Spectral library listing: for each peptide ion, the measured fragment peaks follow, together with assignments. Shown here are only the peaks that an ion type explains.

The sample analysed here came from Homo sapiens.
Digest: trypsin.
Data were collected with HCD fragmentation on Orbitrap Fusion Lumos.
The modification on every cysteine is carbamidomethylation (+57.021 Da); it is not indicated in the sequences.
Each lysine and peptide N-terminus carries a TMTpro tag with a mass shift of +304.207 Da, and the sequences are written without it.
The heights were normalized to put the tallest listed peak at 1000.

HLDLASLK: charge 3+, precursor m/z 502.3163
{335.696, 1000}[b3 2+]  {451.321, 305}[y1]  {442.274, 217}[b1]  {651.437, 217}[y3]  {670.385, 183}[b3]  {392.238, 149}[b4 2+]  {564.405, 117}[y2]  {722.474, 97}[y4]
{221.641, 81}[b1 2+]  {427.757, 66}[b5 2+]  {462.268, 56}[b6-H2O 2+]  {173.129, 39}[int SL-CO]  {414.279, 34}[a1]  {555.358, 31}[b2]  {305.215, 30}[whole tag]  {278.183, 30}[b2 2+]
{783.470, 27}[b4]  {201.123, 27}[int SL]  {229.118, 20}[int LD]  {835.558, 19}[y5]  {854.507, 18}[b5]  {923.528, 14}[b6-H2O]  {633.427, 14}[y3-H2O]  {704.463, 14}[y4-H2O]
{471.273, 12}[b6 2+]  {950.585, 11}[y6]
Est. probability: 0.99

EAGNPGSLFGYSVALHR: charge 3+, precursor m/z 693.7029
{676.359, 1000}[b4]  {902.483, 647}[y8]  {1049.551, 440}[y9]  {899.454, 272}[b7-H2O]  {224.103, 229}[int PGS-H2O]  {682.399, 215}[y6]  {917.464, 177}[b7]  {845.462, 147}[y7]
{562.316, 129}[b3]  {242.113, 127}[int PGS]  {496.299, 124}[y4]  {175.119, 119}[y1]  {120.081, 109}[F immonium]  {1250.670, 100}[y11 isotope]  {648.364, 99}[a4]  {1163.637, 93}[y10 isotope]
{1162.635, 91}[y10]  {434.257, 86}[b1]  {595.367, 81}[y5]  {155.082, 71}[int PG]  {505.294, 70}[b2]  {312.178, 68}[y2]  {1249.667, 67}[y11]  {1030.547, 65}[b8]
{136.076, 64}[Y immonium]  {425.262, 59}[y3]  {830.432, 54}[b6]  {295.151, 43}[y2-NH3]
Est. probability: 0.99

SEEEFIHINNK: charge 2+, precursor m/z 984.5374
{521.289, 1000}[b2]  {679.406, 754}[y3]  {926.443, 653}[b5]  {1040.530, 644}[b6 isotope]  {1039.527, 613}[b6]  {929.549, 592}[y5]  {451.320, 449}[y1]  {1176.585, 448}[b7]
{792.491, 391}[y4]  {779.375, 332}[b4]  {305.214, 300}[whole tag]  {565.363, 209}[y2]  {1289.669, 156}[b8]  {650.332, 147}[b3]  {1042.634, 138}[y6]
Est. probability: 0.99

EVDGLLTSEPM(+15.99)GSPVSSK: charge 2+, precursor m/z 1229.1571
{821.506, 1000}[y5]  {1145.649, 950}[y9-CH4SO]  {1248.665, 913}[b9]  {648.353, 890}[b3]  {818.458, 735}[b5]  {931.542, 719}[b6]  {625.384, 714}[y3]  {1209.647, 714}[y9]
{1197.154, 631}[parent-CH4SO 2+]  {434.257, 578}[b1]  {538.352, 363}[y2]  {1032.590, 342}[b7]  {965.559, 339}[y7]  {451.320, 338}[y1]  {533.326, 265}[b2]  {705.374, 244}[b4]
{790.463, 229}[a5]  {1119.622, 222}[b8]  {1220.665, 195}[a9]  {1361.721, 183}[y11-CH4SO]  {1014.579, 183}[b7-H2O]  {1101.611, 183}[b8-H2O]  {1462.770, 182}[y12-CH4SO]  {908.537, 167}[y6]
{1425.721, 143}[y11]  {1526.770, 128}[y12]  {305.214, 125}[whole tag]  {1745.959, 118}[y15-CH4SO]  {1274.692, 113}[y10-CH4SO]  {1575.854, 91}[y13-CH4SO]
Est. probability: 0.99